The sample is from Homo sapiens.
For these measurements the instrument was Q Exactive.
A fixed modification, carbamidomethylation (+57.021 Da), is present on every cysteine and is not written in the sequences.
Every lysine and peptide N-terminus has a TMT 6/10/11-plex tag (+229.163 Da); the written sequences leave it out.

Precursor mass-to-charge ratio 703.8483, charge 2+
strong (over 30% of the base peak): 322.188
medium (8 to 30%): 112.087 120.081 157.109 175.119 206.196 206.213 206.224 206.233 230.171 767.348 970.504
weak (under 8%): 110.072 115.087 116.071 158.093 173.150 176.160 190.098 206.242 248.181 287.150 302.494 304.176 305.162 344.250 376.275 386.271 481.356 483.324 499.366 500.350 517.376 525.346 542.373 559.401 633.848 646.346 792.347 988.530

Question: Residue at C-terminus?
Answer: R (arginine).

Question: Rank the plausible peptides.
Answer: RRS(ph)FNDFR
ID confidence: firm

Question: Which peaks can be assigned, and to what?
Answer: 175.119 y1, 322.188 y2, 386.271 b1, 542.373 b2, 157.109 y1-H2O, 158.093 y1-NH3, 304.176 y2-H2O, 305.162 y2-NH3, 767.348 y6-H3PO4, 525.346 b2-NH3, 112.087 Imm-R-NH3, 120.081 Imm-F, 230.171 cleaved tag

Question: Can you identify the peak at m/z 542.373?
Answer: The peak at m/z 542.373 is assigned to b2, which represents the first 2 residues (RR), charge 1+.

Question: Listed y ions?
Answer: y1 and y2.

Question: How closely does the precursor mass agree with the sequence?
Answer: Referenced to the computed m/z of 703.8482, the error is +0.1 ppm.

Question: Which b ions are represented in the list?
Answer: b1 and b2.